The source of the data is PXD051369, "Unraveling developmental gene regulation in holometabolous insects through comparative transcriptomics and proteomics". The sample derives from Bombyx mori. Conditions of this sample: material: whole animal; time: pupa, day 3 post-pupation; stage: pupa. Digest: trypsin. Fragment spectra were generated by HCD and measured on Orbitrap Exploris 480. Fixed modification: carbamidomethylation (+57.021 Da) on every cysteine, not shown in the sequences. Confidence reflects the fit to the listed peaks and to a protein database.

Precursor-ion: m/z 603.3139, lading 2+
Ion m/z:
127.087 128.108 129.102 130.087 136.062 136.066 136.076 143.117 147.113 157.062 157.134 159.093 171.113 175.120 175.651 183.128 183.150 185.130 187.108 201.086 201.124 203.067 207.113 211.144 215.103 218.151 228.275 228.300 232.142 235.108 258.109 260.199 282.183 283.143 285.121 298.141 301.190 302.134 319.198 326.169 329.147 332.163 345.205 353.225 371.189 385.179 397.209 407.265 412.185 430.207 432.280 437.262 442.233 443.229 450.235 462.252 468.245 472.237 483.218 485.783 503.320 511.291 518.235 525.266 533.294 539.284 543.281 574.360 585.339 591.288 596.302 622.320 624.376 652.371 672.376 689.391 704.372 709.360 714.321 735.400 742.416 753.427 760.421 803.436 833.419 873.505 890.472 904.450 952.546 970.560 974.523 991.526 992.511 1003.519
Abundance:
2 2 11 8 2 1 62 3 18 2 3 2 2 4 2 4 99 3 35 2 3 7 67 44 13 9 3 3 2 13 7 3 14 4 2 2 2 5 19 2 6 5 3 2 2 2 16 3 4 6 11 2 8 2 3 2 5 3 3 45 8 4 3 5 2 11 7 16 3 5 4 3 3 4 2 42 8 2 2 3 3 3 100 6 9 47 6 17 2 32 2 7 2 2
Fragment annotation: 147.11 y1, 260.20 y2, 407.27 y3, 689.39 y6, 345.21 y6^2, 803.44 y7, 890.47 y8, 991.53 y9, 215.10 b2, 129.10 y1-18, 130.09 y1-17, 672.38 y6-17, 298.14 b3-18, 385.18 b4-18, 187.11 a2
Suggested sequence: DVTSNPANFIK, probability 0.99
Modified residues: none | Mass error: +3.7 ppm | Explained intensity: 16% | Cleavages seen: 7 of 10 | Organism: Bombyx mori | Observed mass: 1204.613 Da